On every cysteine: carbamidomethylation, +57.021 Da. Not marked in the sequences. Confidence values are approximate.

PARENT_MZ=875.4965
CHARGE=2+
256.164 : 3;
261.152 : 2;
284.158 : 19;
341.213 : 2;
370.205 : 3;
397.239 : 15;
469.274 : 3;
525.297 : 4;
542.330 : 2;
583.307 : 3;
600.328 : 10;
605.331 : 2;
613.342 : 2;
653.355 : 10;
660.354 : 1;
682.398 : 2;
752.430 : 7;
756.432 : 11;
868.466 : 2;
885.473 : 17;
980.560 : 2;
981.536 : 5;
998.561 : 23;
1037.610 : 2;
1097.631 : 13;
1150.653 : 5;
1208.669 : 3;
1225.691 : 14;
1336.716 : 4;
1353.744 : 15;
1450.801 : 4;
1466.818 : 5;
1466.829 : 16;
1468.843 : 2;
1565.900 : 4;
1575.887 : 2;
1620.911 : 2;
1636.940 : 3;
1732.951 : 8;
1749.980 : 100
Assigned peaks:
- y2 +NK, 261.152
- y5 +PEL, 600.328
- y6 +R, 756.432
- y7 +E, 885.473
- y8 +L, 998.561
- y9 +V, 1097.631
- y10 +Q, 1225.691
- y10^2+, 613.342
- y11 +Q, 1353.744
- y12 +L, 1466.829
- y13 +V, 1565.900
- y14 +A, 1636.940
- b3 +[Acetyl]-AAV, 284.158
- b4 +L, 397.239
- b5 +Q, 525.297
- b6 +Q, 653.355
- b7 +V, 752.430
- b10 +LER, 1150.653
- y5-17, 583.307
- y7-17, 868.466
- y8-18, 980.560
- y8-17, 981.536
- y10-17, 1208.669
- y11-17, 1336.716
- a3, 256.164
- parent, 1749.980
- internal-LQQ, 370.205
- internal-VLQQ, 469.274
Candidate sequences:
* [Acetyl]-AAVLQQVLERPELNK (99%)
Calculated monoisotopic mass: 1748.9785 Da | Intensity explained: 91% | Cleavages seen: 11 of 14 | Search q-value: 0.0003 | Protein: Nucleoprotein TPR (Tpr, F6ZDS4) | Protein's organism: Mus musculus

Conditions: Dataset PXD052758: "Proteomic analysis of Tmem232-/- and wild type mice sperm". The sample originates from Mus musculus. Experimental condition: material: sperm from caudal epididymis; time: 8 weeks old; multiplexed genotypes: Tmem232 knockout and wild type. Proteins were subjected to digestion with trypsin. Tandem mass spectra were obtained on timsTOF Pro. Note that fragments of known charge are reported as if singly charged.